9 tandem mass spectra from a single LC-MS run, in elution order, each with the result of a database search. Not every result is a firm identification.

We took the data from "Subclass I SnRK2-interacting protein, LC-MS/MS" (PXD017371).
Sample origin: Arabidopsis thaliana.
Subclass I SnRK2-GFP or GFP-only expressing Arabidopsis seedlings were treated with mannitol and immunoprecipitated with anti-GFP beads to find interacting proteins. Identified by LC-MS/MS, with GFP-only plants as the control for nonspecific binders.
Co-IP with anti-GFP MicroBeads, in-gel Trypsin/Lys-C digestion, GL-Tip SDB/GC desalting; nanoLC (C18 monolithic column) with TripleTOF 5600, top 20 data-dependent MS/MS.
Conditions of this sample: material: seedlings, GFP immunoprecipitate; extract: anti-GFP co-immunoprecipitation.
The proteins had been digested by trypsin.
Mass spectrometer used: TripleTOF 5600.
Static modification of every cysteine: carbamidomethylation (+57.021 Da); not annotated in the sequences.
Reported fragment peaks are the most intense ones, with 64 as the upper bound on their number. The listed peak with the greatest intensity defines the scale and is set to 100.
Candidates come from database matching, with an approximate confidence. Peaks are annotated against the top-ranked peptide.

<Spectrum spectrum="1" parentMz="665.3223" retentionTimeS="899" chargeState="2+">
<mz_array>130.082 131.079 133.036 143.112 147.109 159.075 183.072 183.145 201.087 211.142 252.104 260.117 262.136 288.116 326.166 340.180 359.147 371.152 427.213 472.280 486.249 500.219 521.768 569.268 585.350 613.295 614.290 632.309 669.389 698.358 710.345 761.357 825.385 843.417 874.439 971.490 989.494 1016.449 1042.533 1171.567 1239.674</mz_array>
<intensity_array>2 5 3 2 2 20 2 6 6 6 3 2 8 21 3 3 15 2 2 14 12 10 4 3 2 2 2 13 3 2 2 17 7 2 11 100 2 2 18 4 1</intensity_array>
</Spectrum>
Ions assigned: -
Candidate: not identified
Observed mass: 1328.630 Da

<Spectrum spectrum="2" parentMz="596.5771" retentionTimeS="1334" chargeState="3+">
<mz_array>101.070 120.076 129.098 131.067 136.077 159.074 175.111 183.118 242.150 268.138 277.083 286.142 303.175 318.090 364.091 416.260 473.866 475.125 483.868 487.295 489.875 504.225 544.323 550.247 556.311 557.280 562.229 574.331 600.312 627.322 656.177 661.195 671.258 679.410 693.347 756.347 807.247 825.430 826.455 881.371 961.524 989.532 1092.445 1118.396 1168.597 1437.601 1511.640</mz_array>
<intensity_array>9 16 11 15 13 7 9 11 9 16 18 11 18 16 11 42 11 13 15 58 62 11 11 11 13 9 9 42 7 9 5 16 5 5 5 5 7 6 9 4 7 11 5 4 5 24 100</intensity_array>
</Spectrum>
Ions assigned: -
Candidate: unassigned
Observed mass: 1786.709 Da

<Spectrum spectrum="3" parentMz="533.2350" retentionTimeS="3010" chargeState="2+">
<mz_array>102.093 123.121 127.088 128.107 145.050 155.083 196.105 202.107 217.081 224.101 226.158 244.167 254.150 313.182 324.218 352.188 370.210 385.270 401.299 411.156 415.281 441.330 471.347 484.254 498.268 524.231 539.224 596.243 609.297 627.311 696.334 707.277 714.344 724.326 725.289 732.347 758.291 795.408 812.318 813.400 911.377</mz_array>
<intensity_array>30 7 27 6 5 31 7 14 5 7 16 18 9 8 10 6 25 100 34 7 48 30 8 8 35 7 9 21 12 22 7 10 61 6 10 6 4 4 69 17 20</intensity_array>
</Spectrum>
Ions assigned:
y2 +PK 244.167
y3 +S(+79.97) 411.156
y5 +AG 539.224
y6 +G 596.243
y7 +E 725.289
y8 +S 812.318
y9 +V 911.377
b2 +GP 155.083
b3 +V 254.150
y3-H3PO4 313.182
y4-H3PO4 370.210
y6-H3PO4 498.268
y7-H3PO4 627.311
y7-H2O 707.277
y8-H3PO4 714.344
y9-H3PO4 813.400
b9-H3PO4 724.326
a2 127.088
a3 226.158
precursor-H3PO4²⁺ 484.254
precursor-H2O²⁺ 524.231
internal-SE 217.081
Candidate: GPVSEGAGS(+79.97)PK (prob. 99%)
Observed mass: 1064.455 Da

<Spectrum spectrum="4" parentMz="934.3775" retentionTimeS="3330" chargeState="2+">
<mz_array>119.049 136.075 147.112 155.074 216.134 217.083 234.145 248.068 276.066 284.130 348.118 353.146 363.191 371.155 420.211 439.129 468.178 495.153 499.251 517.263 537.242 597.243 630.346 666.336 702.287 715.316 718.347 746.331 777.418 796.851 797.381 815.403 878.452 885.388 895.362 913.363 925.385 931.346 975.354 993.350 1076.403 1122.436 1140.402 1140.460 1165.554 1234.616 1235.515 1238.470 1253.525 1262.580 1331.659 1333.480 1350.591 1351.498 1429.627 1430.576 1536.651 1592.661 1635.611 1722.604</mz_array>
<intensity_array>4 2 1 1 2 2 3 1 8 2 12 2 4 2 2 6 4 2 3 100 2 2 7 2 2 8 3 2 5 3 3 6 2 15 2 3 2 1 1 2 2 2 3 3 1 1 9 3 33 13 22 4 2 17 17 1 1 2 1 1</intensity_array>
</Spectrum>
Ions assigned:
y1 +K 147.112
y2 +S 234.145
y3 +E 363.191
y4 +G 420.211
y5 +P 517.263
y6 +I 630.346
y7 +F 777.418
y8 +T 878.452
y11 +TEG 1165.554
y13 +PS(+79.97) 1429.627
y13²⁺ 715.316
y14 +Y 1592.661
y14²⁺ 796.851
b2 +DC 276.066
b3 +Y 439.129
b11 1351.498
y2-H2O 216.134
y5-H2O 499.251
y12-H3PO4 1234.616
y13-H3PO4 1331.659
y13-H3PO4²⁺ 666.336
b9-H3PO4 993.350
b11-H3PO4 1253.525
b11-H2O 1333.480
b12-H3PO4 1350.591
b14-H3PO4 1536.651
a2 248.068
precursor-H3PO4²⁺ 885.388
precursor-H2O²⁺ 925.385
internal-ES 217.083
internal-PGES 371.155
internal-PS(+79.97)TE 495.153
Imm-Y 136.075
Candidate: DCYPS(+79.97)TEGTFIPGESK (prob. 75%); alternatively DCYPST(+79.97)EGTFIPGESK (prob. 20%)
The fragments leave the site open.
Observed mass: 1866.740 Da

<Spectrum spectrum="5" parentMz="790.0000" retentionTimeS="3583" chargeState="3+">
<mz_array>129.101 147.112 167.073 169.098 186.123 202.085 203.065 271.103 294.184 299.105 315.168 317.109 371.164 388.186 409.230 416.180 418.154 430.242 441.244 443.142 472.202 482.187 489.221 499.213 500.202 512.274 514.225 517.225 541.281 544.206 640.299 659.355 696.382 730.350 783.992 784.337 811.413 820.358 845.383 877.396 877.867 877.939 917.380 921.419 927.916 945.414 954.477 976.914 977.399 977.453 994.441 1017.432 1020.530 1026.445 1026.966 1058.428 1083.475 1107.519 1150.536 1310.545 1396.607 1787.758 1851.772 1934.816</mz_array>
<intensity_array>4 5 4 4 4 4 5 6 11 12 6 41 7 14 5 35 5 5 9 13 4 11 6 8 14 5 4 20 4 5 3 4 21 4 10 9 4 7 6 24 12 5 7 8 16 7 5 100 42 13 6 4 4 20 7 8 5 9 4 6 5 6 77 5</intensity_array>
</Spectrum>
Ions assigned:
y1 +K 147.112
y2 +F 294.184
y3 +F 441.244
y6 +PSA 696.382
y11 1310.545
y14²⁺ +DDV 820.358
y15²⁺ +D 877.867
y16 +P 1851.772
y17²⁺ +T 976.914
y18²⁺ +V 1026.445
y19²⁺ +N 1083.475
b2 +DS 203.065
b3 +N 317.109
b4 +V 416.180
b5 +T 517.225
b10 1058.428
y1-H2O 129.101
y16-H3PO4²⁺ 877.396
y16-H2O²⁺ 917.380
y17-H2O 1934.816
y17-H3PO4²⁺ 927.916
y18-H3PO4²⁺ 977.453
y18-CH4SO²⁺ 994.441
y18-H2O²⁺ 1017.432
b5-H2O 499.213
b5-NH3 500.202
a4 388.186
precursor-H2O³⁺ 783.992
precursor-NH3³⁺ 784.337
internal-NVT 315.168
internal-PDDD 443.142
Candidate: DSNVTPDDDVSGM(+15.99)RS(+79.97)PSAFFK (prob. 85%); alternatively DSNVTPDDDVS(+79.97)GM(+15.99)RSPSAFFK (prob. 10%)
The fragments leave the site open.
Observed mass: 2366.978 Da

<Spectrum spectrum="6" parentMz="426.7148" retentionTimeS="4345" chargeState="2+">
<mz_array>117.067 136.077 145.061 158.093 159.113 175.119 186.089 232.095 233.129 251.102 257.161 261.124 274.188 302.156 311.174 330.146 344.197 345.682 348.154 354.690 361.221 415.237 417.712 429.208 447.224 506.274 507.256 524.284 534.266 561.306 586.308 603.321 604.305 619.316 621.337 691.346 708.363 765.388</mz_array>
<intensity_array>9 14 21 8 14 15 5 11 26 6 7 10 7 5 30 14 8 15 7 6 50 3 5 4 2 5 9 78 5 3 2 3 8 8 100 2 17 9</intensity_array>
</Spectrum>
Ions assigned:
y1 +R 175.119
y5 621.337
y5²⁺ 311.174
y6 +S 708.363
y6²⁺ 354.690
y7 +G 765.388
b2 +SG 145.061
b3 +S 232.095
y1-NH3 158.093
y5-H2O 603.321
y5-NH3 604.305
y6-NH3 691.346
y6-H2O²⁺ 345.682
a2 117.067
precursor-H2O²⁺ 417.712
internal-FADI 447.224
Candidate: SGSFADIR (prob. 50%); alternatively something unlisted (prob. 50%)
Observed mass: 851.415 Da

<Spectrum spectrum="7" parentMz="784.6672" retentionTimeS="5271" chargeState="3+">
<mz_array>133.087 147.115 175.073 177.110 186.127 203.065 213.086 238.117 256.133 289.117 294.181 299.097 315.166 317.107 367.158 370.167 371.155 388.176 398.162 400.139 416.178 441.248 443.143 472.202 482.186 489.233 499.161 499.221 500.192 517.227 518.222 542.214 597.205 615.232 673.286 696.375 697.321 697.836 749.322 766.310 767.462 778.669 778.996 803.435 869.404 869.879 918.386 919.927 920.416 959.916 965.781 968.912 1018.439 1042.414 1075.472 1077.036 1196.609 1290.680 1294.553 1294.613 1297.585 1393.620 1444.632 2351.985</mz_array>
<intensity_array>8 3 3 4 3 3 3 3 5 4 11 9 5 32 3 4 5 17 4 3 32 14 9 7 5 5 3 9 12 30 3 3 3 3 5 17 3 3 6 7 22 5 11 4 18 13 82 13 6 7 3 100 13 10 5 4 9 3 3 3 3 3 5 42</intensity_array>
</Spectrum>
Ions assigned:
y1 +K 147.115
y2 +F 294.181
y3 +F 441.248
y6 +PSA 696.375
y11 1294.553
y12 +V 1393.620
y12²⁺ 697.321
y16²⁺ 918.386
y17²⁺ +T 968.912
y18²⁺ +V 1018.439
y19²⁺ +N 1075.472
b2 +DS 203.065
b3 +N 317.107
b4 +V 416.178
b5 +T 517.227
y11-H3PO4 1196.609
y16-H3PO4²⁺ 869.404
y17-H3PO4²⁺ 919.927
y17-H2O²⁺ 959.916
b3-H2O 299.097
b4-H2O 398.162
b5-H2O 499.221
b5-NH3 500.192
a2 175.073
a3 289.117
a5 489.233
precursor-H2O³⁺ 778.669
precursor-NH3³⁺ 778.996
precursor 2351.985
internal-PD 213.086
internal-NVT 315.166
internal-PDDD 443.143
Candidate: DSNVTPDDDVSGMRS(+79.97)PSAFFK (prob. 80%); alternatively DSNVTPDDDVS(+79.97)GMRSPSAFFK (prob. 15%)
The fragments leave the site open.
Observed mass: 2350.980 Da

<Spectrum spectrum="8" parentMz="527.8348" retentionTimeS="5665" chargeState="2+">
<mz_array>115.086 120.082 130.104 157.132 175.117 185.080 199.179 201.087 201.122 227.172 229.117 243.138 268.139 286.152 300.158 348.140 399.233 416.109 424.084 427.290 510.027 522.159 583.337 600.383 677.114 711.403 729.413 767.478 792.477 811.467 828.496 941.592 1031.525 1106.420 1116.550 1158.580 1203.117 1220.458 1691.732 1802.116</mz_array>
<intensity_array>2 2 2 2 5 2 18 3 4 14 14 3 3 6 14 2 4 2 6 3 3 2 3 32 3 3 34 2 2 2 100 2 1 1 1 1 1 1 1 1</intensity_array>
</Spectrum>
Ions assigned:
y1 +R 175.117
y5 600.383
y6 +E 729.413
y7 +V 828.496
y8 +I 941.592
b2 +LI 227.172
y2-NH3 286.152
y3-NH3 399.233
y6-H2O 711.403
y7-NH3 811.467
a2 199.179
internal-EA 201.087
internal-VE-CO 201.122
internal-VE 229.117
Candidate: LIVEALLQR (prob. 90%)
Observed mass: 1053.655 Da

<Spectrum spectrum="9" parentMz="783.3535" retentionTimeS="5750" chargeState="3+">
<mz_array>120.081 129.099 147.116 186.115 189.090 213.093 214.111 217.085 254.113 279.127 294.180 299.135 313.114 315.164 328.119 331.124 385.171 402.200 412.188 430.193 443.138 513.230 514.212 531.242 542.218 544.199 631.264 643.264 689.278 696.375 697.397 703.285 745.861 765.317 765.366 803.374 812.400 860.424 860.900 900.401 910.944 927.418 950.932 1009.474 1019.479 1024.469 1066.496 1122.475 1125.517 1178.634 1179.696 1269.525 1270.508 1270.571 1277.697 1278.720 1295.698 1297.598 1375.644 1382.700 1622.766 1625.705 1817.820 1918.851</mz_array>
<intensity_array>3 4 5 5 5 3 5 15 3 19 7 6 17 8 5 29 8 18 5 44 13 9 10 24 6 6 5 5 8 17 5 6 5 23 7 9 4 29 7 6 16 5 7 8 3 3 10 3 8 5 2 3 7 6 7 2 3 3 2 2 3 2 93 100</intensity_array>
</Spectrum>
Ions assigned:
y1 +K 147.116
y2 +F 294.180
y6 696.375
y8 +RS(+79.97) 1019.479
y13²⁺ 745.861
y14²⁺ +D 803.374
y15²⁺ +D 860.900
y16 +P 1817.820
y17 +T 1918.851
y18²⁺ +V 1009.474
y19²⁺ +N 1066.496
b2 +DT 217.085
b3 +N 331.124
b4 +V 430.193
b5 +T 531.242
y11-H3PO4 1178.634
y12-H3PO4 1277.697
y15-H3PO4 1622.766
y16-H3PO4²⁺ 860.424
y16-H2O²⁺ 900.401
y17-H3PO4²⁺ 910.944
y17-H2O²⁺ 950.932
b3-H2O 313.114
b4-H2O 412.188
b5-H2O 513.230
b5-NH3 514.212
a2 189.090
a4 402.200
Imm-F 120.081
Candidate: DTNVTPDDDVSGIRS(+79.97)PSAFFK (prob. 95%)
Observed mass: 2347.039 Da